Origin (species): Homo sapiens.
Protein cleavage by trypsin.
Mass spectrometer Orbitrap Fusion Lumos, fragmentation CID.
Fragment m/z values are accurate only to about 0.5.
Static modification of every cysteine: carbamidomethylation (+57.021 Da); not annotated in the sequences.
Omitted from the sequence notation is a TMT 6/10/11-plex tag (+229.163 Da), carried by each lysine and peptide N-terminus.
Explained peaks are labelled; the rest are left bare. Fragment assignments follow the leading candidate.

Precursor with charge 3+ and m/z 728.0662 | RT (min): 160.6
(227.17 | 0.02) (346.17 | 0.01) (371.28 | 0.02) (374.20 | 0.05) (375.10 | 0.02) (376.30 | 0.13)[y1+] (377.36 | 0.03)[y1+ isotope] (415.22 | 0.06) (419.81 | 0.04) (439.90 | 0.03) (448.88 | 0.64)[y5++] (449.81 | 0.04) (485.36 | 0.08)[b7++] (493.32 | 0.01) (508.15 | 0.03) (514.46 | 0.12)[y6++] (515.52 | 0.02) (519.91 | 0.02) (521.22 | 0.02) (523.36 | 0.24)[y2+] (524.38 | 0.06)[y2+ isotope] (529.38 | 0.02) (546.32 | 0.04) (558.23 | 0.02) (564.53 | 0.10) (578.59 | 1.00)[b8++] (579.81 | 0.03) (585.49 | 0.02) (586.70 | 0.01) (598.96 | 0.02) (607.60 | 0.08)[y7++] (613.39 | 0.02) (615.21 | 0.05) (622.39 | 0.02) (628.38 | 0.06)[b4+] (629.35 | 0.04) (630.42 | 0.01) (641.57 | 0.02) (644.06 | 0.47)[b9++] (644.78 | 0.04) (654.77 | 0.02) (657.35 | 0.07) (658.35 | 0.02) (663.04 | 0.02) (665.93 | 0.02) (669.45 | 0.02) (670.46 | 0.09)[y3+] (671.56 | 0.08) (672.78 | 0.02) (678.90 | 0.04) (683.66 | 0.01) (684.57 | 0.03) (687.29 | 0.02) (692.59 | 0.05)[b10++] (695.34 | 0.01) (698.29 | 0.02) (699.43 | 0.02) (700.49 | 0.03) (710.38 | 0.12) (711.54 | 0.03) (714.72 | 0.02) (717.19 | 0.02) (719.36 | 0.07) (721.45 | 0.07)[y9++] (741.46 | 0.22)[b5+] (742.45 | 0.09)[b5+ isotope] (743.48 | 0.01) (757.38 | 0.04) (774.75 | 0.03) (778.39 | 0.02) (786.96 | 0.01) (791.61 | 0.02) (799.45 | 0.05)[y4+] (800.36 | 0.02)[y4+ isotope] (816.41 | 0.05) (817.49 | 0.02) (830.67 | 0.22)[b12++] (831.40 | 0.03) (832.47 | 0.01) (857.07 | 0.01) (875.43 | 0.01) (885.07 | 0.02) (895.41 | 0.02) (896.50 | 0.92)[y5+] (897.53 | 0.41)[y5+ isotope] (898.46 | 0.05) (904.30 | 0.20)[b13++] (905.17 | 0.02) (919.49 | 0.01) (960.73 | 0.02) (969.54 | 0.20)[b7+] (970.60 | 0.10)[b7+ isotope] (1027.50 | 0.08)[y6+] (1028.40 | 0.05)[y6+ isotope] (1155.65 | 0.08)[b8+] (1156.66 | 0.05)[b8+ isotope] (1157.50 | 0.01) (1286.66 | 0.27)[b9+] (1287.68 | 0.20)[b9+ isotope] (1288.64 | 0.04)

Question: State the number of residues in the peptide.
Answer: 14 residues long.

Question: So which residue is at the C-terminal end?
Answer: The residue is lysine (K).

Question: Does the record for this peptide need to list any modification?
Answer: No modification to report.

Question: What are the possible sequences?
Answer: EAVVLPMWMPEFFK
Estimated probability: 99%

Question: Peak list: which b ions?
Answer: b4, b5, b7, b8, b9, b10, b12 and b13.